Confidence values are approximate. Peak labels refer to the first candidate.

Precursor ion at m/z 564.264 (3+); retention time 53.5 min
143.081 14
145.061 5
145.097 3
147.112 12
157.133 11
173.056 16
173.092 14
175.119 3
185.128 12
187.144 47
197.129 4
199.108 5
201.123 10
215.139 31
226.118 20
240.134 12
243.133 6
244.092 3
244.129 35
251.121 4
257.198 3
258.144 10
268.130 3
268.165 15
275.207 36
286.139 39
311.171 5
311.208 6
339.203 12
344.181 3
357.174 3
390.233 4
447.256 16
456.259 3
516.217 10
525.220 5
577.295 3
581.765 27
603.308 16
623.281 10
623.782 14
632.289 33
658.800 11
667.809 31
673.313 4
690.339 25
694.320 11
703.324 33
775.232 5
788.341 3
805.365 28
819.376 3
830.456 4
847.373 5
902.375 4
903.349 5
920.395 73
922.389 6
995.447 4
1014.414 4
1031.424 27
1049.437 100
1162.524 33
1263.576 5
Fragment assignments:
m/z 147.112: y1
m/z 275.207: y2
m/z 390.233: y3
m/z 447.256: y4
m/z 690.339: y6
m/z 805.365: y7
m/z 920.395: y8
m/z 1049.437: y9
m/z 525.220: y9²⁺
m/z 1162.524: y10
m/z 581.765: y10²⁺
m/z 1263.576: y11
m/z 632.289: y11²⁺
m/z 667.809: y12²⁺
m/z 703.324: y13²⁺
m/z 173.056: b2
m/z 286.139: b3
m/z 357.174: b4
m/z 257.198: y2-H2O
m/z 673.313: y6-NH3
m/z 788.341: y7-NH3
m/z 902.375: y8-H2O
m/z 1031.424: y9-H2O
m/z 516.217: y9-H2O²⁺
m/z 623.281: y11-H2O²⁺
m/z 623.782: y11-NH3²⁺
m/z 658.800: y12-H2O²⁺
m/z 694.320: y13-H2O²⁺
m/z 268.130: b3-H2O
m/z 145.061: a2
m/z 258.144: a3
m/z 143.081: internal-AA
m/z 145.097: internal-AT-CO
m/z 157.133: internal-IA-CO
m/z 173.092: internal-AT
m/z 185.128: internal-IA
m/z 187.144: internal-TL-CO
m/z 197.129: internal-TL-H2O
m/z 215.139: internal-TL
m/z 243.133: internal-LE
m/z 244.092: internal-NE
m/z 244.129: internal-DK
m/z 344.181: internal-TLE
Match: GDIAATLEDDNEGDKK
Certainty: very strong, 99%
Also possible: -
Modified residues: none | Chemical formula: C68H111N19O31 | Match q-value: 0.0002

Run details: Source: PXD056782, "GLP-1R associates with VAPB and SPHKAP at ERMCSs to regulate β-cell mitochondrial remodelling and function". Origin (species): Rattus norvegicus. Cleavage enzyme: trypsin. Setup: Q Exactive, HCD.